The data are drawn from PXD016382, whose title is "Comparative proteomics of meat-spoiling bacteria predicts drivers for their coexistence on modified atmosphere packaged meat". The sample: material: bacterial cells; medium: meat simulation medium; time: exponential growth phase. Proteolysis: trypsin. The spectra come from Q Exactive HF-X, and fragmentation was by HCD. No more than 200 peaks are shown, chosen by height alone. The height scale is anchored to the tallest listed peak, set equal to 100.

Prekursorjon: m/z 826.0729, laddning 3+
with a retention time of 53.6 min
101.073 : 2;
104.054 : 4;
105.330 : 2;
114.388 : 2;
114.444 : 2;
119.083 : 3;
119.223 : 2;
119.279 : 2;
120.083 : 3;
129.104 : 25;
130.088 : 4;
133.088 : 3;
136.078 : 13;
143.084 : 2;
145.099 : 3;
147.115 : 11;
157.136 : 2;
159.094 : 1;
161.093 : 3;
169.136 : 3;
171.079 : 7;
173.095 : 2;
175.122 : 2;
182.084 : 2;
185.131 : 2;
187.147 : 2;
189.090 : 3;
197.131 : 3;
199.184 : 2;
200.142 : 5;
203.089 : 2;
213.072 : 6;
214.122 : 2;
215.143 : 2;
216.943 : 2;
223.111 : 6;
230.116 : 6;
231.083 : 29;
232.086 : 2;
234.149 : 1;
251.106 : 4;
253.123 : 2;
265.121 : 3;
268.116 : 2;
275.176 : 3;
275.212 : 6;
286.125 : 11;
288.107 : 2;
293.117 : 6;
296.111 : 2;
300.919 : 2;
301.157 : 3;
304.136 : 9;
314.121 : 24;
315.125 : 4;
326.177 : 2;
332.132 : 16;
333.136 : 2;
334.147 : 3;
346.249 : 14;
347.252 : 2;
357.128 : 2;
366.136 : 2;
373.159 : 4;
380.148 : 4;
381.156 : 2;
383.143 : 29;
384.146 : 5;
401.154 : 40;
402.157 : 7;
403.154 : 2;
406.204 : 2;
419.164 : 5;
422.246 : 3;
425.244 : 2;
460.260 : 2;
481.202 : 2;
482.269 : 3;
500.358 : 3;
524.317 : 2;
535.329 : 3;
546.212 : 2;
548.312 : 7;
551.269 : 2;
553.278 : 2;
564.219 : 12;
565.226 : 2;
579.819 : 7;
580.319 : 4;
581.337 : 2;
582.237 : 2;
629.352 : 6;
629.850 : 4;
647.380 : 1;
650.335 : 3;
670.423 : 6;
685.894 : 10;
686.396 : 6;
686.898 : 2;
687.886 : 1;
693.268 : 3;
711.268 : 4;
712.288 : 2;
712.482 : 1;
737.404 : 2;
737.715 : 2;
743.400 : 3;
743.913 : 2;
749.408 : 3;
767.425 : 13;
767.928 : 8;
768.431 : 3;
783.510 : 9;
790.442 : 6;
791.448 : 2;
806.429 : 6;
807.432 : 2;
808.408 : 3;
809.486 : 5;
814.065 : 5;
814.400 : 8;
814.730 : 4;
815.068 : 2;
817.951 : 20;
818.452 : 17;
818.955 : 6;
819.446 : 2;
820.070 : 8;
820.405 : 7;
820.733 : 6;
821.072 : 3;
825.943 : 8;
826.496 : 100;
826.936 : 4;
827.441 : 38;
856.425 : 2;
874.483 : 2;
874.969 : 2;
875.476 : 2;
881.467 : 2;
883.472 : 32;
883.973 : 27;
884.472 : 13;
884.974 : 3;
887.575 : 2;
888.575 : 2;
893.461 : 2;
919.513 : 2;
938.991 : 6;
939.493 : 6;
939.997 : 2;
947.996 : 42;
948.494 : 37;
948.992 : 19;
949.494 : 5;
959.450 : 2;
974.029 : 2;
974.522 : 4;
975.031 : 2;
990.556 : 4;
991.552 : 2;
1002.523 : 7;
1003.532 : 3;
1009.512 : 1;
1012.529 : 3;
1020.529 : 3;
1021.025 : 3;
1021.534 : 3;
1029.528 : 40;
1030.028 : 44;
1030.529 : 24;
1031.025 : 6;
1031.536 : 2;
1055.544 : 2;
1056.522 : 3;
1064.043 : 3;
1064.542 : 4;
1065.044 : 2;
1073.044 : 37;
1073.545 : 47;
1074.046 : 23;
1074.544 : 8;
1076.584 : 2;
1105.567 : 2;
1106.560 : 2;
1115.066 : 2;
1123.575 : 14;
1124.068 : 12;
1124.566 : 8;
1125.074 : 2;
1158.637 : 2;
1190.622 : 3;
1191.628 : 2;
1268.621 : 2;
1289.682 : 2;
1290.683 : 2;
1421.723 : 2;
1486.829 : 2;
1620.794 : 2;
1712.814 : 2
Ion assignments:
- 147.115: y1
- 275.212: y2
- 346.249: y3
- 548.312: y5
- 790.442: y7
- 1002.523: y9
- 1158.637: y10
- 579.819: y10(2+)
- 629.352: y11(2+)
- 685.894: y12(2+)
- 767.425: y13(2+)
- 817.951: y14(2+)
- 883.472: y15(2+)
- 947.996: y16(2+)
- 1029.528: y17(2+)
- 1073.044: y18(2+)
- 1123.575: y19(2+)
- 231.083: b2
- 332.132: b3
- 419.164: b4
- 711.268: b6
- 129.104: y1-H2O
- 130.088: y1-NH3
- 938.991: y16-H2O(2+)
- 1020.529: y17-H2O(2+)
- 1064.043: y18-H2O(2+)
- 213.072: b2-H2O
- 314.121: b3-H2O
- 401.154: b4-H2O
- 564.219: b5-H2O
- 693.268: b6-H2O
- 203.089: a2
- 304.136: a3
- 820.070: parent-H2O(3+)
- 145.099: internal AT-CO
- 161.093: internal TS-CO
- 171.079: internal TS-H2O
- 173.095: internal AT
- 189.090: internal TS
- 200.142: internal AK
- 223.111: internal SY-CO
- 251.106: internal SY
- 265.121: internal TY
- 293.117: internal YE
- 326.177: internal PDL
- 380.148: internal SYE
- 403.154: internal ESDA
- 481.202: internal TSYE
- 104.054: imm M
- 136.078: imm Y
- 232.086: b2 isotope
- 315.125: b3-H2O isotope
- 333.136: b3 isotope
- 347.252: y3 isotope
- 402.157: b4-H2O isotope
- 565.226: b5-H2O isotope
- 580.319: y10(2+) isotope
- 629.850: y11(2+) isotope
- 686.396: y12(2+) isotope
- 686.898: y12(2+) 2nd isotope
- 767.928: y13(2+) isotope
- 768.431: y13(2+) 2nd isotope
- 791.448: y7 isotope
- 818.452: y14(2+) isotope
- 818.955: y14(2+) 2nd isotope
- 820.405: parent-H2O(3+) isotope
- 820.733: parent-H2O(3+) 2nd isotope
- 821.072: parent-H2O(3+) 3rd isotope
- 883.973: y15(2+) isotope
- 884.472: y15(2+) 2nd isotope
- 884.974: y15(2+) 3rd isotope
- 939.493: y16-H2O(2+) isotope
- 939.997: y16-H2O(2+) 2nd isotope
- 948.494: y16(2+) isotope
- 948.992: y16(2+) 2nd isotope
- 949.494: y16(2+) 3rd isotope
- 1003.532: y9 isotope
- 1021.025: y17-H2O(2+) isotope
- 1021.534: y17-H2O(2+) 2nd isotope
- 1030.028: y17(2+) isotope
- 1030.529: y17(2+) 2nd isotope
- 1031.025: y17(2+) 3rd isotope
- 1064.542: y18-H2O(2+) isotope
- 1065.044: y18-H2O(2+) 2nd isotope
- 1073.545: y18(2+) isotope
- 1074.046: y18(2+) 2nd isotope
- 1074.544: y18(2+) 3rd isotope
- 1124.068: y19(2+) isotope
- 1124.566: y19(2+) 2nd isotope
- 1125.074: y19(2+) 3rd isotope
Assignment: (+27.99)-MATSYEMTYIVRPDLESDAKK
Match probability: 0.90
Modified residues: formylation on the N-terminus; Formula: C107H170N26O37S2; Monoisotopic mass: 2475.1662 Da; Precursor neutral mass: 2475.197 Da